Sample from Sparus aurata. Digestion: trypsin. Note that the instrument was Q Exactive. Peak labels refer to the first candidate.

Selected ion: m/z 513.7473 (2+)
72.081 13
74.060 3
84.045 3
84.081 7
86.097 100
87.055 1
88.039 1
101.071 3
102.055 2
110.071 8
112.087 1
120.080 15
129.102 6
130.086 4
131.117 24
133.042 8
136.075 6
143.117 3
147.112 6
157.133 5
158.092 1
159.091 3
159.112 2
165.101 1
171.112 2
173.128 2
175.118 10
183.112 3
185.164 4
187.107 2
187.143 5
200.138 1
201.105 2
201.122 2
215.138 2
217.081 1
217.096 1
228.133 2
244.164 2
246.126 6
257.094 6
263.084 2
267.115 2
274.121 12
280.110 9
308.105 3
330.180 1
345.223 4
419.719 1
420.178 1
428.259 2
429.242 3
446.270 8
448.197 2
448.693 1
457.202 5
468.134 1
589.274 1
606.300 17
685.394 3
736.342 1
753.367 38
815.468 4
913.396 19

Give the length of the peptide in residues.
Length: 8 residues.

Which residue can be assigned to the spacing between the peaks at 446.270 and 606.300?
Delta = 160.030; match: cysteine (C) with carbamidomethylation (residue mass 160.031).

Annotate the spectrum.
175.118 y1 | 345.223 y3 | 446.270 y4 | 606.300 y5 | 753.367 y6 | 913.396 y7 | 457.202 y7^2 | 274.121 b2 | 158.092 y1-17 | 428.259 y4-18 | 429.242 y4-17 | 589.274 y5-17 | 736.342 y6-17 | 448.197 y7-18^2 | 448.693 y7-17^2 | 246.126 a2 | 143.117 int(GI-28) | 171.112 int(GI) | 280.110 int(C[+57.0215]F-28) | 308.105 int(C[+57.0215]F) | 468.134 int(C[+57.0215]FC[+57.0215]) | 74.060 T immonium | 86.097 L/I immonium | 112.087 R-17 immonium | 120.080 F immonium | 133.042 C(cam) immonium

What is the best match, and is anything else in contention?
{"IC[+57.0215]FC[+57.0215]TGIR": "very strong, 99%"}

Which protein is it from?
26S proteasome non-ATPase regulatory subunit 4 (PSMD4, A0A671X0C6), residues 82 to 89.

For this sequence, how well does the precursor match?
Calc. m/z 513.7466, error +1.4 ppm.

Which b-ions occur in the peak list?
b2.